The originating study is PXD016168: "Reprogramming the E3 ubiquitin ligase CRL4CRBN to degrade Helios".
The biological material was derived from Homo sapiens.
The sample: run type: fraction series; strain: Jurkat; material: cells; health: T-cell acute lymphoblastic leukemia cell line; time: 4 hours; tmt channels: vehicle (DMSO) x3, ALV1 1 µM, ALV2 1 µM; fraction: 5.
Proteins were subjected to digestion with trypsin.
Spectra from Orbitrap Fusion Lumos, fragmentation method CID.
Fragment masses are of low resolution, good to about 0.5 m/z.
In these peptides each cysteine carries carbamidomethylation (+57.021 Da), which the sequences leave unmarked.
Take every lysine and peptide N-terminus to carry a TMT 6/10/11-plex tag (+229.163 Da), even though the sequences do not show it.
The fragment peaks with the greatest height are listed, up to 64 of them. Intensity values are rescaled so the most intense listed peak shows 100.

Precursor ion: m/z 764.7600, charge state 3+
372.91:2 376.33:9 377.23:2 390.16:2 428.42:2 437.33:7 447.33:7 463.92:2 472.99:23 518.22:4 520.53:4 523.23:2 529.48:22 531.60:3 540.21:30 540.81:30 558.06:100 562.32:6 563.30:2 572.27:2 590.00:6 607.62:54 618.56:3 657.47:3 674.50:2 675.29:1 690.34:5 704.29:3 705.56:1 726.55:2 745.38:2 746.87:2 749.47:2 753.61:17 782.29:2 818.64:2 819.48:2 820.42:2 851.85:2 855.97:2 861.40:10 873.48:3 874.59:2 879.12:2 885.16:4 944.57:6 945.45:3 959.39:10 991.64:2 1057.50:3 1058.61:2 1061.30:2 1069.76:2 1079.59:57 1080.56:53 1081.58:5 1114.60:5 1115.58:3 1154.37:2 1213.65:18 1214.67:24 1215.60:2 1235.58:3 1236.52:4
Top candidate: TIQTAEALGVPYEQWK (99%)
Modified residues: only the fixed ones | Molecular formula: C100[13C]8H168N22[15N]2O30 | Monoisotopic mass: 2291.2567 Da | Backbone bonds with an ion: 9 of 15 | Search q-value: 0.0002 | Precursor neutral mass: 2291.258 Da | Order not shown by the fragments: T1-Q3, T4-E6, P11-E13
Peak labels: y1 = 376.33, y2 = 562.32, y3 = 690.34, y6 = 1079.59, y6^2 = 540.21, y8 = 1235.58, y8^2 = 618.56, y13^2 = 861.40, b6 = 873.48, b7 = 944.57, b7^2 = 472.99, b8 = 1057.50, b8^2 = 529.48, b9 = 1114.60, b9^2 = 558.06, b10 = 1213.65, b10^2 = 607.62, b15^2 = 959.39, y1 iso1 = 377.23, y2 iso1 = 563.30, b6 iso1 = 874.59, b7 iso1 = 945.45, b8 iso1 = 1058.61, b9 iso1 = 1115.58